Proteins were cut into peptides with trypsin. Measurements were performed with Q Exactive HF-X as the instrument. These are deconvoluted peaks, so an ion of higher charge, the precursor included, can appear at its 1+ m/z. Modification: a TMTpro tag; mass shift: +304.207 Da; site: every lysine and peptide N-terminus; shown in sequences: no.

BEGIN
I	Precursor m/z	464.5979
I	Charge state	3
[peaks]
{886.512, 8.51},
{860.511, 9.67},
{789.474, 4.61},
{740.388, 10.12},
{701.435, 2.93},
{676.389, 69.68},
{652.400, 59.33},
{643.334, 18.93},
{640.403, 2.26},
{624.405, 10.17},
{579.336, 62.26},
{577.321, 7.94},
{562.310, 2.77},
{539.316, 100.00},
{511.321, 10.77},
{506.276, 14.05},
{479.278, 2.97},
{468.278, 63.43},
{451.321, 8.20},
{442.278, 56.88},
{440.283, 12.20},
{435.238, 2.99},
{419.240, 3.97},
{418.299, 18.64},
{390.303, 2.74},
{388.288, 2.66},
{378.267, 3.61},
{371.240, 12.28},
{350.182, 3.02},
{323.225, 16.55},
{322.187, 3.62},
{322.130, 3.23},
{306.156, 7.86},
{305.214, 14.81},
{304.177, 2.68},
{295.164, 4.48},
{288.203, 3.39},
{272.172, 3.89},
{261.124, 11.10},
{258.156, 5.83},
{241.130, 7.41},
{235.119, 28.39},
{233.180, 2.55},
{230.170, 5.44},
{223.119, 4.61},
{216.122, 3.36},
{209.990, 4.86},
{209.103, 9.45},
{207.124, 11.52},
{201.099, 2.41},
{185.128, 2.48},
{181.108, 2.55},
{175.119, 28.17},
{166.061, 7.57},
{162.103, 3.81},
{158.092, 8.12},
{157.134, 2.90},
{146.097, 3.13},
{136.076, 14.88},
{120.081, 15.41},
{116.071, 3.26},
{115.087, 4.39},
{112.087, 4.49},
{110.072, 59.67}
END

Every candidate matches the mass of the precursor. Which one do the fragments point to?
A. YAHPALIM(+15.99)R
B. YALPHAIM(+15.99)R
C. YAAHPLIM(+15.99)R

B fits best. Counting the matched b and y ions gives 5 for A, 10 for B and 5 for C.

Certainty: confident, 99%
Peak assignments:
imm H 110.07
imm R-NH3 112.09
imm Y 136.08
internal AL-CO 157.13
y1-NH3 158.09
y1 175.12
internal HA-CO 181.11
internal AL 185.13
internal PH-CO 207.12
internal HA 209.10
internal PH 235.12
y2-CH4SO 258.16
tag ion 305.21
internal PHA 306.16
internal HAI 322.19
y3-CH4SO 371.24
internal ALPH 419.24
y3 435.24
a1 440.28
y4-CH4SO 442.28
b1 468.28
b6(2+) 479.28
y4 506.28
a2 511.32
b2 539.32
y5-CH4SO 579.34
a3 624.41
y5 643.33
b3 652.40
y6-CH4SO 676.39
y6 740.39
y7-CH4SO 789.47
y8-CH4SO 860.51
b5 886.51